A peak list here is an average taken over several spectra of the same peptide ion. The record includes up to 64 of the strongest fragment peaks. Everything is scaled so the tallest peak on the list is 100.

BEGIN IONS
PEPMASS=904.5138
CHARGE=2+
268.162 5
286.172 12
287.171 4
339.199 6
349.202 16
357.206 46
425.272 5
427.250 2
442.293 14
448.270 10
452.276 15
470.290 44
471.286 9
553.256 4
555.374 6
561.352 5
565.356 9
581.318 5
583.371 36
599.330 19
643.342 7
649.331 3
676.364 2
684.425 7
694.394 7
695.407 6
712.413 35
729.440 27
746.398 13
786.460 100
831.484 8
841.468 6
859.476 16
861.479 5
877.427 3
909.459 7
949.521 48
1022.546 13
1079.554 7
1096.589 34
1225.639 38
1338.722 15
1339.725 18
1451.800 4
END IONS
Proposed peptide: TALALLEFYGPALVTTK
Confidence: 99%
Order not fixed by the main ion series: T1-L3, P11-A12, T15-K17
Fragment annotation:
mz,ion
268.162,b3-H2O
286.172,b3
287.171,b3 isotope
339.199,b4-H2O
349.202,y3
357.206,b4
427.250,int ALLE
442.293,a5
448.270,y4
452.276,b5-H2O
470.290,b5
471.286,b5 isotope
553.256,int LEFY
555.374,a6
561.352,y5
565.356,b6-H2O
583.371,b6
684.425,a7
694.394,b7-H2O
695.407,b7-H2O isotope
712.413,b7
729.440,y7
786.460,y8
831.484,a8
841.468,b8-H2O
859.476,b8
949.521,y9
1022.546,b9
1079.554,b10
1096.589,y10
1225.639,y11
1338.722,y12
1339.725,y12 isotope
1451.800,y13

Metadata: Source organism: Zea mays. Fragmented by CID.